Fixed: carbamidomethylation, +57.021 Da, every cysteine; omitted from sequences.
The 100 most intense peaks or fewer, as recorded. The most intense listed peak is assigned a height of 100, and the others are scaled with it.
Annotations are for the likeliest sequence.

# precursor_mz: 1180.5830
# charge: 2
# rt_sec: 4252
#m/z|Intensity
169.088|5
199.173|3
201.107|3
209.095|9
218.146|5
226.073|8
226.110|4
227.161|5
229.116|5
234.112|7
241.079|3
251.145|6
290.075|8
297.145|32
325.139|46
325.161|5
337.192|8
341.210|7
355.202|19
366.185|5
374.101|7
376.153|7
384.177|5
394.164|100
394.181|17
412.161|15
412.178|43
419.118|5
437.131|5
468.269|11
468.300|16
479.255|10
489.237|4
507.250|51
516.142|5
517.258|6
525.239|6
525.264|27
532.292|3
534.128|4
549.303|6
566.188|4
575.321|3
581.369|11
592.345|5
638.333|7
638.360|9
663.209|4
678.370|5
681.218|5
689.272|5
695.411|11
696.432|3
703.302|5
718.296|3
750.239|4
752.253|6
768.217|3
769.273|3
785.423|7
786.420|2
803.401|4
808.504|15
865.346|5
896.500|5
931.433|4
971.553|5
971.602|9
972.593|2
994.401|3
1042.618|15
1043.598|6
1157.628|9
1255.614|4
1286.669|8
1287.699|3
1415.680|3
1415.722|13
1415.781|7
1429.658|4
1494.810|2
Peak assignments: 218.15 = y_2+ +AK | 355.20 = y_3+ +H | 468.30 = y_4+ +L | 581.37 = y_5+ +I | 695.41 = y_6+ +N | 808.50 = y_7+ +L | 971.55 = y_8+ +Y | 1042.62 = y_9+ +A | 1157.63 = y_10+ +D | 1286.67 = y_11+ +E | 1415.72 = y_12+ +E | 412.18 = b_5+ | 525.26 = b_6+ +L | 638.36 = b_7+ +I | 785.42 = b_8+ +F | 394.16 = b_5-H2O+ | 507.25 = b_6-H2O+ | 419.12 = internal CEE | 566.19 = internal FCEE | 786.42 = b_8+ iso1
Rank 1: AN[-17.0265]GVSLIFCEEDAYLNILHAK
Match probability: 70%
Alternative assignments: none close

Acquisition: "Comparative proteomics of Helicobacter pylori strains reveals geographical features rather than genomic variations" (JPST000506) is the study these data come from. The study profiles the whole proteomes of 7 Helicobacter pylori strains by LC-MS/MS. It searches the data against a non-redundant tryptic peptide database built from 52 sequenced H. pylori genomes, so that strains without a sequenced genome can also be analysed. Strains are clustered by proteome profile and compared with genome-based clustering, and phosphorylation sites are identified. Cleaved with trypsin.